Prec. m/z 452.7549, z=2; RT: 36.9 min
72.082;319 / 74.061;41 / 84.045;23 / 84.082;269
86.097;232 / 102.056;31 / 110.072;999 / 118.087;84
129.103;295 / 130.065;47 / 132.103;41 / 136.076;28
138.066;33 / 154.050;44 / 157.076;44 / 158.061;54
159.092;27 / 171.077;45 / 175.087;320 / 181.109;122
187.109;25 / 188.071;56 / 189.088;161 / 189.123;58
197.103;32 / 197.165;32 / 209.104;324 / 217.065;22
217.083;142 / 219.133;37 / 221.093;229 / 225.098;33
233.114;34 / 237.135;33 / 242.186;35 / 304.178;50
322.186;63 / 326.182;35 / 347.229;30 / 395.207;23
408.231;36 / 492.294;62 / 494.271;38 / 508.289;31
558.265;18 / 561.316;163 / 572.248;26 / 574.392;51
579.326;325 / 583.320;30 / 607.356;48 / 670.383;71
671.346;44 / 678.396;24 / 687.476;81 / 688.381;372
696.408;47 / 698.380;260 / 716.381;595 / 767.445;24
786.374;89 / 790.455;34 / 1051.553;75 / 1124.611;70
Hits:
* HAIGLSHVA, 99%
Modified residues: none
Formula: C40H65N13O11
Precursor error: +2.9 ppm
Explained intensity: 55%
Cleavages seen: 7 of 8
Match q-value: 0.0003
From protein: Matrix metalloproteinase-17 (MMP17, Q9ULZ9)
Observed mass: 903.495 Da
Order taken from the database: G4-L5
Fragment assignments:
mz,ion
72.082,V immonium
86.097,L/I immonium
110.072,H immonium
181.109,a2
189.123,y2
197.103,internal-SH-CO
209.104,b2
225.098,internal-SH
237.135,internal-HV
304.178,b3-H2O
322.186,b3
326.182,y3
395.207,y4-H2O
408.231,b8(2+)
492.294,b5
508.289,y5-H2O
561.316,b6-H2O
579.326,b6
583.320,y6
678.396,y7-H2O
696.408,y7
698.380,b7-H2O
716.381,b7
767.445,y8

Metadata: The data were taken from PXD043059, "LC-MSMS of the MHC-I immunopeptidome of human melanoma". The sample was taken from Homo sapiens. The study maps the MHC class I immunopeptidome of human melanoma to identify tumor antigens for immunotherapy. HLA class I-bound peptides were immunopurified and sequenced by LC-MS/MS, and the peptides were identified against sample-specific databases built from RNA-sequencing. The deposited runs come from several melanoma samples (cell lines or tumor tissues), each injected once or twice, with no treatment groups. Sample conditions: extract: MHC class I immunoprecipitated peptides. The workflow contained no protease digestion step. Note that the instrument was orbitrap.